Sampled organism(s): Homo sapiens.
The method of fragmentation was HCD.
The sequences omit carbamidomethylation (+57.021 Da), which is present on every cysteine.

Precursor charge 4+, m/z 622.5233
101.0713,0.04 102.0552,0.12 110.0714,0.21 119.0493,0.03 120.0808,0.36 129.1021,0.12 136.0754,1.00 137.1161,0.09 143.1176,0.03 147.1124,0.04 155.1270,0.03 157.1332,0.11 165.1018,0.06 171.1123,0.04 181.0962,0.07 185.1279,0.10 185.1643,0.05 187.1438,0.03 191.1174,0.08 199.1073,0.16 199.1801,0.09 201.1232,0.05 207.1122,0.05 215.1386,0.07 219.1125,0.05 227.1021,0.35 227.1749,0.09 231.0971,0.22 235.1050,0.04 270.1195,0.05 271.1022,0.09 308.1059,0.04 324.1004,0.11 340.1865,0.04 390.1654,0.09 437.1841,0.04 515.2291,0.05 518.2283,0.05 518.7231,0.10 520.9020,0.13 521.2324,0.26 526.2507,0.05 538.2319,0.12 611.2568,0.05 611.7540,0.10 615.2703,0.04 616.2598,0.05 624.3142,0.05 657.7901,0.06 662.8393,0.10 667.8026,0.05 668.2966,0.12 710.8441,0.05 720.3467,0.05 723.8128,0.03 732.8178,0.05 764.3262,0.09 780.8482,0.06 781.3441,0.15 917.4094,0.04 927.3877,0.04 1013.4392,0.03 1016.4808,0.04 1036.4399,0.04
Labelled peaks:
m/z 270.1195: y2 +HN
m/z 615.2703: y5 +HHA
m/z 518.2283: y9^2
m/z 611.2568: y11^2 +GE
m/z 667.8026: y12^2 +L
m/z 780.8482: y14^2 +PE
m/z 520.9020: y14^3
m/z 324.1004: b2 +YC
m/z 437.1841: b3 +L
m/z 538.2319: b4 +T
m/z 764.3262: b6 +PE
m/z 927.3877: b7 +Y
m/z 231.0971: y4-17^2
m/z 723.8128: y13-17^2
m/z 340.1865: int. PEL
m/z 390.1654: int. PEY
m/z 526.2507: int. PELGE
m/z 616.2598: int. PEYPE
m/z 102.0552: immonium E
m/z 110.0714: immonium H
m/z 136.0754: immonium Y
Peptide: YCLTPEYPELGEPAHN[Deamidated]HHAHN
Probability correct: 0.75
Could also be: YCLTPEYPELGEPAHNHHAHN[Deamidated] 0.25
The peaks do not settle the modification site.
Protein match: Calponin-1 (CNN1, P51911) | Organism: Homo sapiens